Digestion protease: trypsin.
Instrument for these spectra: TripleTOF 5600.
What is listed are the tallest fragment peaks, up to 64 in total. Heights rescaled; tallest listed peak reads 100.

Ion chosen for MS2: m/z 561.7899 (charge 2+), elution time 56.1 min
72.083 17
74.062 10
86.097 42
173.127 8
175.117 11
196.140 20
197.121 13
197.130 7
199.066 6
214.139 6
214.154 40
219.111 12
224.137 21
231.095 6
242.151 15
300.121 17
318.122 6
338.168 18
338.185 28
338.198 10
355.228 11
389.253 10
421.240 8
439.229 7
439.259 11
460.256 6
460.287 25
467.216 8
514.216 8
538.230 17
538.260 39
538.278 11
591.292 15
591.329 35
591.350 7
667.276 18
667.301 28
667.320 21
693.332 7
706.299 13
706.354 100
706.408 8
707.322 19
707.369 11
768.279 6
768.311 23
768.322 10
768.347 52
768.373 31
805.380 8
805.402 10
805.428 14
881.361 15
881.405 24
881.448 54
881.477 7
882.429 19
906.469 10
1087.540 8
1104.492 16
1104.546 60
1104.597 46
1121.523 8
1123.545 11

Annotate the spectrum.
74.062 = Imm-T, 86.097 = Imm-L/I, 175.117 = y1, 214.154 = a2, 224.137 = b2-H2O, 242.151 = b2, 338.185 = y2, 338.198 = b3-NH3, 355.228 = b3, 439.259 = b4-NH3, 467.216 = y3, 538.260 = y4, 667.301 = y5, 768.347 = y6, 768.373 = b7-NH3, 881.448 = y7

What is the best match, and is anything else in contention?
QLLTEAEYR
Probability: 0.99

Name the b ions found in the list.
b2 and b3.

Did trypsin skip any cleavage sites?
None.